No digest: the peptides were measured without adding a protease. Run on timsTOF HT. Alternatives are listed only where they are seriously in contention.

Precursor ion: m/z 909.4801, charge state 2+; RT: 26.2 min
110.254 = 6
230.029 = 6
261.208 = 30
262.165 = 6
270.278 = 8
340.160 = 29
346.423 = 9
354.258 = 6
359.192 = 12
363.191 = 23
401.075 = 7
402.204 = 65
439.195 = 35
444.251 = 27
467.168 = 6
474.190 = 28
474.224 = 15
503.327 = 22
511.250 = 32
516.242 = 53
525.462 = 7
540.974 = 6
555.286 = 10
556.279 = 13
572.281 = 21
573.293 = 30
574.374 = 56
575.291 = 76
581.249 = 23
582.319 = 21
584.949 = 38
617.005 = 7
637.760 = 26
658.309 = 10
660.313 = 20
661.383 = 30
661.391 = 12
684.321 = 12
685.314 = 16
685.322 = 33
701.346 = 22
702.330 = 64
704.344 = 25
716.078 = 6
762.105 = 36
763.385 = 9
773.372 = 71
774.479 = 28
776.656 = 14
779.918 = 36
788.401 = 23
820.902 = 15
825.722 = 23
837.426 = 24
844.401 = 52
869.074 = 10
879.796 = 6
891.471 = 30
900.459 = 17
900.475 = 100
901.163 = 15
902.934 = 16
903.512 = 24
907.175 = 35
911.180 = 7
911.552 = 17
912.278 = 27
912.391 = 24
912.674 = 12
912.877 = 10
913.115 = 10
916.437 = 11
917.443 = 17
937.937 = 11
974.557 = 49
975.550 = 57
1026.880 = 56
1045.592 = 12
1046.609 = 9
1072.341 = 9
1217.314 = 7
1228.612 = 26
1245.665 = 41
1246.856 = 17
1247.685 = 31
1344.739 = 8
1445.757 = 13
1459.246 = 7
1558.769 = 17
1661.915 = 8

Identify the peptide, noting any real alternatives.
1. [Acetyl]-SEKSVEAAAELSAKDLK | 0.99

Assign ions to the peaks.
359.192 [a3], 402.204 [SAKD internal], 444.251 [EKSV internal], 474.224 [b4], 503.327 [y4], 555.286 [b5-H2O], 573.293 [b5], 661.391 [y6], 684.321 [b6-H2O], 685.314 [b6-NH3], 702.330 [b6], 773.372 [b7], 774.479 [y7], 844.401 [b8], 900.475 [precursor-H2O 2+], 903.512 [y8], 974.557 [y9], 1045.592 [y10], 1245.665 [y12], 1344.739 [y13], 1558.769 [b15]

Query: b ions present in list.
b4, b5, b6, b7, b8 and b15.

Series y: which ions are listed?
y4, y6, y7, y8, y9, y10, y12 and y13.

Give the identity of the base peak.
Assignment for m/z 900.475: precursor-H2O 2+, i.e. the whole peptide after loss of water.

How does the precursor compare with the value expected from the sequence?
Calculation gives m/z 909.4782, hence an error of +2.1 ppm.